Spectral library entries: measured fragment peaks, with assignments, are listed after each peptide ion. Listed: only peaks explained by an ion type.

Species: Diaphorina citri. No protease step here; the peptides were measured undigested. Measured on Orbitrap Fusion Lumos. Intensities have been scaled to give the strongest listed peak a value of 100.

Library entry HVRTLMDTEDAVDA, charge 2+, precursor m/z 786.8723
110.072 14 imm(H)
187.071 5 y2-H2O
205.082 8 y2
209.141 5 a2
215.103 6 internal VD
215.139 5 internal TL
237.135 7 b2
427.222 8 b7++
477.745 7 b8++
542.265 11 b9++
590.778 6 b10-H2O++
599.781 100 b10++
626.291 5 b11-H2O++
635.301 48 b11++
684.838 6 b12++
738.412 7 b6
742.344 8 b13++
853.437 14 b7
954.489 4 b8
1083.530 6 b9
1198.555 20 b10
1269.591 18 b11
Chance of being right: 99%